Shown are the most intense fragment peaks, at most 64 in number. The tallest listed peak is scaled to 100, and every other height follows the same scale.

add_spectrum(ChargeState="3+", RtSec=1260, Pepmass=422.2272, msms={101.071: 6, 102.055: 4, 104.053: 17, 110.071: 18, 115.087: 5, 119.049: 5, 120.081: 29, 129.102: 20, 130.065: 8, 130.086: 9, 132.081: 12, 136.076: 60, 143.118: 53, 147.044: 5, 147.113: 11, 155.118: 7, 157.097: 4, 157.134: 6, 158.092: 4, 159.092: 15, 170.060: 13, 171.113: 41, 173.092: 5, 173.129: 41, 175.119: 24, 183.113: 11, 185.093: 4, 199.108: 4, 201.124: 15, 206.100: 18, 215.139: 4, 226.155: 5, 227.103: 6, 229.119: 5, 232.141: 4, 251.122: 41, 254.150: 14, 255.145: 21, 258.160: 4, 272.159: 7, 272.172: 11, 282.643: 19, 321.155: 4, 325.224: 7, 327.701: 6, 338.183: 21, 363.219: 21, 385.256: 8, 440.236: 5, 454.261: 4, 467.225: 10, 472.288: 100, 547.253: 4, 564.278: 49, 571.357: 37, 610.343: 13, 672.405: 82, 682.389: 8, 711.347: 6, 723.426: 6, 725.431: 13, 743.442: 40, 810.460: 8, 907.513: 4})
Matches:
  LDEPSIGLHQR 90%
Elemental formula: C54H89N17O18
Monoisotopic mass: 1263.6571 Da
Precursor mass error: +2.1 ppm
Intensity explained: 11%
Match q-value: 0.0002
Neutral mass: 1263.660 Da
Cleavage: one end was not made by the enzyme
Order not fixed by the main ion series: L1-D2, G7-L8, H9-Q10
Ion assignments: imm Q at 101.071 | imm E at 102.055 | imm H at 110.071 | y1-NH3 at 158.092 | y1 at 175.119 | a2 at 201.124 | b2 at 229.119 | y3 at 440.236 | y8++ at 454.261 | y5 at 610.343 | y6 at 723.426 | y7 at 810.460 | y8 at 907.513

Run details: The proteins underwent trypsin digestion. MS/MS fragmentation: HCD.